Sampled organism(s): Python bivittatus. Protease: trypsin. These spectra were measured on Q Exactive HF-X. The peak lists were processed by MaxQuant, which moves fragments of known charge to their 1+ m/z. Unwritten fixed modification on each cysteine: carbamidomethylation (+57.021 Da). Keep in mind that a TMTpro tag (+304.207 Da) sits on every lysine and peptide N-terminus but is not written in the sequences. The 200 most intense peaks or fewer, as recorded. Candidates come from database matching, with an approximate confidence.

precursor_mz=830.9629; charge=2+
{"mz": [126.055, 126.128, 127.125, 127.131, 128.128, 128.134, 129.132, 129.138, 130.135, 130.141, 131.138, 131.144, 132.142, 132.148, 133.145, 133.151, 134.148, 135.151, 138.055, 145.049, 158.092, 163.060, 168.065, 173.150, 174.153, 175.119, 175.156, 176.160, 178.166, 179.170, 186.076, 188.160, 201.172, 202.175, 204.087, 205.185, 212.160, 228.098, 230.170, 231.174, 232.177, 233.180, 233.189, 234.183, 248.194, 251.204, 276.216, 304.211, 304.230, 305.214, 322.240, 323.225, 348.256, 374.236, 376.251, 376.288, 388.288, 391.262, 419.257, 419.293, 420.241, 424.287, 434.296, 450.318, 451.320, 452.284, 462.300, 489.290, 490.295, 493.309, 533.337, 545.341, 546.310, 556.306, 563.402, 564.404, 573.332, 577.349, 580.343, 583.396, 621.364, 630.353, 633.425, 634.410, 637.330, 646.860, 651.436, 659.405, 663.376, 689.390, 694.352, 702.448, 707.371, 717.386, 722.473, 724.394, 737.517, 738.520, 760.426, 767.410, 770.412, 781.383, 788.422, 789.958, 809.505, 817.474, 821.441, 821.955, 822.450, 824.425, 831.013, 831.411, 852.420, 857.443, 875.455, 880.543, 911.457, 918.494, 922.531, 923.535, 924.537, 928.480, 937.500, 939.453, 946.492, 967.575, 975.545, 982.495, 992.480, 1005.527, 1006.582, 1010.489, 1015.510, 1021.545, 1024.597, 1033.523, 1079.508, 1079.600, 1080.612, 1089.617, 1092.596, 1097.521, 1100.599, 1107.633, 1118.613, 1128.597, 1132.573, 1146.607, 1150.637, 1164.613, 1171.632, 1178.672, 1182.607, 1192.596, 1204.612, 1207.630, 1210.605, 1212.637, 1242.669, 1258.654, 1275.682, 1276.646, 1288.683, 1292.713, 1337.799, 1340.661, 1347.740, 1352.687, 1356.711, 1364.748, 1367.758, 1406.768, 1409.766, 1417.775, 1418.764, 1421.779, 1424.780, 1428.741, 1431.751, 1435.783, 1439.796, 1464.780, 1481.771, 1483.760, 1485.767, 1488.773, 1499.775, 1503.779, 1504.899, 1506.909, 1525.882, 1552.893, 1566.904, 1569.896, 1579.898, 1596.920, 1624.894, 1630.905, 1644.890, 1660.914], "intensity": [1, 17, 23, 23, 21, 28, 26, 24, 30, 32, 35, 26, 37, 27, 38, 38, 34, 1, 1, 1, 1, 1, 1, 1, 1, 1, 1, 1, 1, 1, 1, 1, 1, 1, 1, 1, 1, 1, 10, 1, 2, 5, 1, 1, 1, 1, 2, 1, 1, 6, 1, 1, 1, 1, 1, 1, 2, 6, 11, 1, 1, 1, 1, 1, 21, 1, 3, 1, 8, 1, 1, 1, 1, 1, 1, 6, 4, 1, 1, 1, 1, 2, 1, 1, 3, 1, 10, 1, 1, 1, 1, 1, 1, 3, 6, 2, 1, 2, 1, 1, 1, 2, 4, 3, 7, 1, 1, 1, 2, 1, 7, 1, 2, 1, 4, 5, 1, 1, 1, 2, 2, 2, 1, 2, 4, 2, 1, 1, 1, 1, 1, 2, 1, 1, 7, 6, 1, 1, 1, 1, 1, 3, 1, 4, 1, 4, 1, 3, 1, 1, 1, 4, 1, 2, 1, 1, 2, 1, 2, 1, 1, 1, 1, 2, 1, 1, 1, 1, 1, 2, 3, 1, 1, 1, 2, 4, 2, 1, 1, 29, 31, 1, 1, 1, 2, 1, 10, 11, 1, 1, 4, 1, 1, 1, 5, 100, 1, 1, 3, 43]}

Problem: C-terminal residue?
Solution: Lysine [K].

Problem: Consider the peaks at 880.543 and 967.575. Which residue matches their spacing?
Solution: Gap: 87.032 | Match: serine (S) | Residue mass: 87.032

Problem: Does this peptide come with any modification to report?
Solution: Yes, the peptide has oxidation on M3.

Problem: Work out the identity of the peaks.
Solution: 451.32 (y1+), 564.40 (y2+), 651.44 (y3+), 722.47 (y4+), 809.51 (y5+), 880.54 (y6+), 967.58 (y7+), 1024.60 (y8+), 1171.63 (y9+), 1242.67 (y10+), 419.26 (b1+), 490.30 (b2+), 637.33 (b3+), 694.35 (b4+), 781.38 (b5+), 852.42 (b6+), 939.45 (b7+), 1010.49 (b8+), 1097.52 (b9+), 1210.61 (b10+), 434.30 (y1-NH3+), 633.43 (y3-H2O+), 634.41 (y3-NH3+), 1006.58 (y8-H2O+), 1107.63 (y9-CH4SO+), 1178.67 (y10-CH4SO+), 573.33 (b3-CH4SO+), 630.35 (b4-CH4SO+), 717.39 (b5-CH4SO+), 788.42 (b6-CH4SO+), 875.46 (b7-CH4SO+), 946.49 (b8-CH4SO+), 992.48 (b8-H2O+), 1033.52 (b9-CH4SO+), 1079.51 (b9-H2O+), 1146.61 (b10-CH4SO+), 1192.60 (b10-H2O+), 391.26 (a1+), 462.30 (a2+), 824.43 (a6+), 911.46 (a7+), 982.50 (a8+), 1182.61 (a10+), 821.96 (p-H2O++), 822.45 (p-NH3++), 1660.91 (p+), 305.21 (tag ion), 126.13 (reporter), 127.13 (reporter), 127.13 (reporter), 128.13 (reporter), 128.13 (reporter), 129.13 (reporter), 129.14 (reporter), 130.14 (reporter), 130.14 (reporter), 131.14 (reporter), 131.14 (reporter), 132.14 (reporter), 132.15 (reporter), 133.15 (reporter), 133.15 (reporter), 134.15 (reporter), 135.15 (reporter)

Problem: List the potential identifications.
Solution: NAM[Oxidation]GSASASIK
Conf.: 99%

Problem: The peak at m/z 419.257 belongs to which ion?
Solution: The peak at m/z 419.257 is assigned to b1+, which represents the first residue (N), charge 1+.

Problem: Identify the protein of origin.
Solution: Titin (TTN, A0A9F5I8Y1), residues 26241 to 26251.

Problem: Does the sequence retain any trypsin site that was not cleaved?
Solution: None.

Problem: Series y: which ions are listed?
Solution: y1, y2, y3, y4, y5, y6, y7, y8, y9 and y10.